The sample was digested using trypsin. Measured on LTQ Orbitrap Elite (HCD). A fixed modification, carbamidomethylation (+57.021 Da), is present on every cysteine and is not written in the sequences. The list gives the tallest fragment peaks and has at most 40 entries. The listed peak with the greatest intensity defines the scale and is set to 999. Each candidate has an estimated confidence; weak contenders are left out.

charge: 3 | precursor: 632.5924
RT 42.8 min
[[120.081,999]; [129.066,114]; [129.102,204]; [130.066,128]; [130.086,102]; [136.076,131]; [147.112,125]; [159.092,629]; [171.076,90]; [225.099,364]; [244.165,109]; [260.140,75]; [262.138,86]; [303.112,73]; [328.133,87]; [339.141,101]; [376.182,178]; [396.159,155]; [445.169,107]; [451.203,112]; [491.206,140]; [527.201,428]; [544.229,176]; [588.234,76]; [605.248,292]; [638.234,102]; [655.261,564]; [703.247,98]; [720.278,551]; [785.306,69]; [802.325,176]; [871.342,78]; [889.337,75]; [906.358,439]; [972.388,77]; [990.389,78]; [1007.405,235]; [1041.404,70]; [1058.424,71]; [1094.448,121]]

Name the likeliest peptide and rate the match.
SHNGMQFSTWDNDNDK (confidence 0.99)

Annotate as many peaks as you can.
ion	m/z
Imm-F	120.081
y1-H2O+	129.102
y1-NH3+	130.086
y1+	147.112
Imm-W	159.092
b2+	225.099
y2+	262.138
int. NGM	303.112
b6++	328.133
b3+	339.141
y3+	376.182
b4+	396.159
y7-NH3++	445.169
y4+	491.206
b5+	527.201
y5+	605.248
b6-NH3+	638.234
b6+	655.261
y6-NH3+	703.247
y6+	720.278
b7-NH3+	785.306
b7+	802.325
b8-H2O+	871.342
y7-NH3+	889.337
y7+	906.358
b9-H2O+	972.388
y8+	1007.405

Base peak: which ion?
m/z 120.081 = Imm-F; the immonium ion of phenylalanine.

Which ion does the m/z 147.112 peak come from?
Ion y1+ is the peak at m/z 147.112: the last residue (K), charge 1+.

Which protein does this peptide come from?
Fibrinogen gamma chain (FGG, P02679), residues 332 to 347.

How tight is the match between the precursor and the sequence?
+0.7 ppm, based on a calculated m/z of 632.5920.